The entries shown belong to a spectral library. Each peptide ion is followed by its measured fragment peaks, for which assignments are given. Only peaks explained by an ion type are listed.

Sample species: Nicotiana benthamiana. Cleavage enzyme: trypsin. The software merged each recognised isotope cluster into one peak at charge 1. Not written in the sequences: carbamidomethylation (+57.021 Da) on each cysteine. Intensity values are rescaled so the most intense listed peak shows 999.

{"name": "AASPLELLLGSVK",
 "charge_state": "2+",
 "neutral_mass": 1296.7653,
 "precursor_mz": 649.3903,
 "mzs": [115.086,129.102,130.086,143.081,147.113,157.097,159.076,183.149,185.092,211.144,212.103,230.113,243.134,246.181,280.165,298.176,333.213,340.186,356.215,390.234,427.218,453.271,503.318,525.831,551.280,566.355,616.402,679.439,729.486,840.519,858.528,971.612,1068.664,1137.686,1155.697,1208.724],
 "intensities": [95,24,16,199,55,61,14,136,87,104,14,86,17,21,82,41,28,83,18,112,31,43,116,20,11,27,162,18,231,31,468,236,999,177,257,12],
 "assignment": ["a2","y1-18","y1-17","b2","y1","int. SP-28","int. AS","int. PL-28","int. SP","int. PL","b3-18","b3","int. LE","y2","int. SPL-18","int. SPL","y3","int. PLE","int. LEL","y4","int. SPLE","int. PLEL","y5","y10-18^2+","b6-18","int. PLELL","y6","int. PLELLL","y7","y8-18","y8","y9","y10","y11-18","y11","y12-18"]}
Confidence: 0.99

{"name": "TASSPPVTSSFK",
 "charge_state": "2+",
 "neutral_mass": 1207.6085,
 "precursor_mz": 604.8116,
 "mzs": [120.081,129.102,130.086,145.097,147.113,157.097,173.092,185.092,242.113,260.124,329.146,475.249,569.296,765.414,862.467,949.498,1018.521,1036.531],
 "intensities": [77,375,24,296,56,41,287,40,48,48,62,30,61,208,999,118,23,302],
 "assignment": ["F immonium","y1-18","y1-17","a2","y1","int. SP-28","b2","int. SP","b3-18","b3","b4-18","y9^2+","y5","y7","y8","y9","y10-18","y10"]}
Confidence: 0.99

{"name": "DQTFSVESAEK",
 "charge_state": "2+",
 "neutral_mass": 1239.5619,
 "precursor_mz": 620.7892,
 "mzs": [102.055,120.081,129.102,130.086,147.113,216.098,226.082,227.066,244.093,258.145,317.145,327.130,328.113,345.140,347.192,434.224,545.261,563.267,662.335,749.367,896.435,979.471,997.482],
 "intensities": [52,103,177,72,190,100,82,248,705,64,66,225,62,206,75,274,67,249,221,851,684,199,999],
 "assignment": ["E immonium","F immonium","y1-18","y1-17","y1","a2","b2-18","b2-17","b2","y2-18","a3","b3-18","b3-17","b3","y3","y4","y5-18","y5","y6","y7","y8","y9-18","y9"]}
Confidence: 0.99

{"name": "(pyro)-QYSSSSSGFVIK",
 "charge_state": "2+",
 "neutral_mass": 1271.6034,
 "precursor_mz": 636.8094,
 "mzs": [101.071,120.081,129.102,130.086,136.076,147.076,147.113,157.061,175.071,219.149,247.108,247.144,260.197,275.103,359.265,362.135,431.156,563.355,650.389,737.420,824.452,911.484,998.515],
 "intensities": [152,836,803,276,553,351,692,255,186,592,453,344,414,312,146,472,236,240,427,999,972,472,126],
 "assignment": ["Q immonium","F immonium","y1-18","y1-17","Y immonium","int. SS-28","y1","int. SS-18","int. SS","int. FV-28","a2","int. FV","y2","b2","y3","b3","b4-18","y5","y6","y7","y8","y9","y10"]}
Confidence: 0.99

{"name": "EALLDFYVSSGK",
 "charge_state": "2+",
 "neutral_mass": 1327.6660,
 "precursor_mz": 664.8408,
 "mzs": [102.055,120.081,129.102,130.086,136.076,147.113,157.133,173.092,183.076,185.128,199.180,201.087,201.123,204.134,227.175,229.118,263.103,291.166,296.160,314.171,342.202,376.187,378.198,409.244,426.166,477.266,524.271,525.231,539.248,640.330,671.339,787.398,884.409,902.424,997.495,1015.508,1128.593],
 "intensities": [48,109,134,23,70,48,36,216,127,27,121,506,32,59,61,41,22,98,135,245,91,28,340,49,70,196,88,24,19,250,30,394,43,999,29,606,218],
 "assignment": ["a1","F immonium","y1-18","y1-17","Y immonium","y1","int. AL-28","a2","b2-18","int. AL","int. LL-28","b2","int. LD-28","y2","int. LL","int. LD","int. DF","y3","b3-18","b3","int. LLD","int. LDF","y4","b4-18","int. DFY","y5","b5-18","int. DFYV","int. LDFY","y6","b6-18","y7","y8-18","y8","y9-18","y9","y10"]}
Confidence: 0.99

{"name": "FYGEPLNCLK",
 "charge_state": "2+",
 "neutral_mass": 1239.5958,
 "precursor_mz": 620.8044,
 "mzs": [120.081,129.102,136.076,147.113,283.144,311.139,325.187,350.133,368.160,420.226,485.217,534.270,598.302,647.354,727.380,744.406,873.450,930.470,1093.533,1240.604],
 "intensities": [727,86,656,59,782,194,42,40,198,62,48,102,34,40,34,999,57,788,131,277],
 "assignment": ["F immonium","y1-18","Y immonium","y1","a2","b2","int. PLN","int. YGE","b3","y3","int. PLNC","y4","int. PLNCL","y5","y6-17","y6","y7","y8","y9","precursor"]}
Confidence: 0.99